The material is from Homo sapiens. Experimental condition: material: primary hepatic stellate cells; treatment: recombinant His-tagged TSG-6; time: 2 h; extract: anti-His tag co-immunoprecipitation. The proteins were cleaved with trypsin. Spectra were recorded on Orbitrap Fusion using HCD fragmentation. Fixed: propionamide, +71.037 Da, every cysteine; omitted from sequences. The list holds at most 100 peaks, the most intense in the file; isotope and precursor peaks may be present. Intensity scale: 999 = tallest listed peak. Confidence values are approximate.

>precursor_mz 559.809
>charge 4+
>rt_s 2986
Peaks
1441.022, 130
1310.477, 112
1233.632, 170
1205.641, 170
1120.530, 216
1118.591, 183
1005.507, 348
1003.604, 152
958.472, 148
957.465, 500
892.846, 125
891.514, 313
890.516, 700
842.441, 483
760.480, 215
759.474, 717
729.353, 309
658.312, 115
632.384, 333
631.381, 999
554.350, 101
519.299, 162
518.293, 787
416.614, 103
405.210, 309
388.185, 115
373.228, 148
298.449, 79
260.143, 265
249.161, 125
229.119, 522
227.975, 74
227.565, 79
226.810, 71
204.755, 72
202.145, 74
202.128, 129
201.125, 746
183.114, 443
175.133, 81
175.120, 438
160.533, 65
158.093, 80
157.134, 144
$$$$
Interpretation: LDLAGRDLTDYLMKILTER [0.90]
Molecular formula: C98H166N26O31S | Calculated monoisotopic mass: 2235.1933 Da | Explained intensity: 63% | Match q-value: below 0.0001 | Neutral mass: 2235.207 Da | Residues the ladder does not order: L1-D2, L3-Y11, T17-E18
Peak assignments: 158.09 y1-NH3 | 175.12 y1 | 201.13 a2 | 202.13 a2 isotope | 229.12 b2 | 260.14 int MK | 373.23 int LMK | 388.19 y3-NH3 | 405.21 y3 | 518.29 y4 | 519.30 y4 isotope | 631.38 y5 | 632.38 y5 isotope | 759.47 y6 | 760.48 y6 isotope | 890.52 y7 | 891.51 y7 isotope | 1003.60 y8 | 1233.63 b11